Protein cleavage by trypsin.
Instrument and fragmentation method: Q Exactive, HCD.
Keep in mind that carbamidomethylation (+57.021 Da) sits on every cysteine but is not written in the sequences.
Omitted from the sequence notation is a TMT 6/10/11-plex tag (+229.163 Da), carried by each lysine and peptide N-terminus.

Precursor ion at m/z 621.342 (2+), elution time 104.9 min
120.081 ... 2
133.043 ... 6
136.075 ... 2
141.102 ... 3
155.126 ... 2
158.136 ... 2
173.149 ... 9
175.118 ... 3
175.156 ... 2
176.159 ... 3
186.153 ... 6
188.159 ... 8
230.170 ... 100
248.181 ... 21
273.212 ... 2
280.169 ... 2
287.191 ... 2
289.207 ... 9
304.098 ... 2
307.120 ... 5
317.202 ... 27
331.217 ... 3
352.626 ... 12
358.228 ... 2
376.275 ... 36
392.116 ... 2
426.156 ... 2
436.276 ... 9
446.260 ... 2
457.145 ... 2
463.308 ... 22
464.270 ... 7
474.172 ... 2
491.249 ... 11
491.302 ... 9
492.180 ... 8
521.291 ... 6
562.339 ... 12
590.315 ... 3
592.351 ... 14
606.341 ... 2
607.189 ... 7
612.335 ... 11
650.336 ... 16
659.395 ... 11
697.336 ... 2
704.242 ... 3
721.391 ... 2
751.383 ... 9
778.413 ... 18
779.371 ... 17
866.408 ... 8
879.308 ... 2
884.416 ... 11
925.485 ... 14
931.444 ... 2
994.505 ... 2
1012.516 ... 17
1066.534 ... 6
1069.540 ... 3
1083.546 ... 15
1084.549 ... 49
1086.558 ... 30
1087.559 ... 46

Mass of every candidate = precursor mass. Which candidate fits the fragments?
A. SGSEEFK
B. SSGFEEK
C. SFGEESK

C, peptide SFGEESK.

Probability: 0.99
What each peak is: 376.275 [y1+] | 463.308 [y2+] | 592.351 [y3+] | 721.391 [y4+] | 778.413 [y5+] | 925.485 [y6+] | 317.202 [b1+] | 464.270 [b2+] | 521.291 [b3+] | 650.336 [b4+] | 779.371 [b5+] | 866.408 [b6+] | 446.260 [b2-H2O+] | 289.207 [a1+] | 436.276 [a2+] | 751.383 [a5+] | 612.335 [parent-H2O++] | 120.081 [Imm-F] | 230.170 [whole tag]